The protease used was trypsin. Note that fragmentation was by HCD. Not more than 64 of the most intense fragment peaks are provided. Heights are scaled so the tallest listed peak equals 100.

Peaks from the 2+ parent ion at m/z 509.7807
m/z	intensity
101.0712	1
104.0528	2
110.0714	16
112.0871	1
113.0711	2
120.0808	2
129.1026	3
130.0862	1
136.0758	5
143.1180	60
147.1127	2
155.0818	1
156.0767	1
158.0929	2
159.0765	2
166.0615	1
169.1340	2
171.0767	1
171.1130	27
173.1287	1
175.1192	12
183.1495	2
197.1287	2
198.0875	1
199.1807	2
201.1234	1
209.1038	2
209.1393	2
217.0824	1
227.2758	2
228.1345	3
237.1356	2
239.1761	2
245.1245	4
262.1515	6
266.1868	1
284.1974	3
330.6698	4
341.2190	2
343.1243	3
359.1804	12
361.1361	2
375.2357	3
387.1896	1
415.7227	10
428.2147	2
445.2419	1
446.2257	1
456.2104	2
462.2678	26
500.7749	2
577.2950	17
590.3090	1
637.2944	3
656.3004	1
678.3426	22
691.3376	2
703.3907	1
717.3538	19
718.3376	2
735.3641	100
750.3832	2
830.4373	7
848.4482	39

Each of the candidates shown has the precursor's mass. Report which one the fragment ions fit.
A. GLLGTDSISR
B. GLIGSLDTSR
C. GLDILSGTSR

A

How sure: 99%
Labelled peaks: {"y1": 175.1192, "y2": 262.1515, "y3": 375.2357, "y4": 462.2678, "y5": 577.2950, "y6": 678.3426, "y7": 735.3641, "y8": 848.4482, "b2": 171.1130, "b3": 284.1974, "b4": 341.2190, "y1-NH3": 158.0929, "y2-NH3": 245.1245, "y4-NH3": 445.2419, "y6-H2O²⁺": 330.6698, "y7-H2O": 717.3538, "y7-NH3": 718.3376, "y7-H2O²⁺": 359.1804, "y8-H2O": 830.4373, "y8-H2O²⁺": 415.7227, "b3-H2O": 266.1868, "a2": 143.1180, "precursor-H2O²⁺": 500.7749, "int(GT)": 159.0765, "int(SI-CO)": 173.1287, "int(SI)": 201.1234, "int(TD)": 217.0824, "int(GTDS)": 361.1361, "int(LGTD)": 387.1896, "R-NH3 immonium": 112.0871}